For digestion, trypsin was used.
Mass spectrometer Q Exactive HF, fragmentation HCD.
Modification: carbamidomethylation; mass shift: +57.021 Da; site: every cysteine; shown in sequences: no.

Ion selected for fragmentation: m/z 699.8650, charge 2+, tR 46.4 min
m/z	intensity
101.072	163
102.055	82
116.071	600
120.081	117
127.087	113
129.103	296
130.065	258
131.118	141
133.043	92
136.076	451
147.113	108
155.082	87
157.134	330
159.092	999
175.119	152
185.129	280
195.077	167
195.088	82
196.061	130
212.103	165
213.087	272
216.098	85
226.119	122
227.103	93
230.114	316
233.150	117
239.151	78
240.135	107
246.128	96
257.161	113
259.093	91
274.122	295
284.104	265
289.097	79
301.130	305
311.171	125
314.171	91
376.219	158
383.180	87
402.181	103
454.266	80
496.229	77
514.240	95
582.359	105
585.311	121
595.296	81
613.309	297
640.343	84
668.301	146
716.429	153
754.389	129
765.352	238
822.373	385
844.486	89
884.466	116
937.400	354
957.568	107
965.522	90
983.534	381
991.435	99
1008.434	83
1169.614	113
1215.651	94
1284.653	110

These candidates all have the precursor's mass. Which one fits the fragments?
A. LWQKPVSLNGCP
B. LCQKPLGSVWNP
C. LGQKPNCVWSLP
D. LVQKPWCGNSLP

B, i.e. LCQKPLGSVWNP. Per candidate, the matched b and y ions number 1 for A, 8 for B, 1 for C and 1 for D.

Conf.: 0.99
Assignments:
  116.071 y1
  230.114 y2
  274.122 b2
  402.181 b3
  884.466 b8
  983.534 b9
  1169.614 b10
  585.311 b10++
  212.103 y2-H2O
  213.087 y2-NH3
  754.389 y7-H2O
  965.522 b9-H2O
  246.128 a2
  454.266 int PLGSV
  640.343 int PLGSVW
  101.072 immonium Q
  133.043 immonium C(cam)
  159.092 immonium W
Looks chimeric with: ALEELQLQVTQK, charge 2, m/z 700.40; its peaks: y1 147.113, b2 185.129, b3 314.171, y3 376.219, y6 716.429, y7 844.486, y8 957.568, y10 1215.651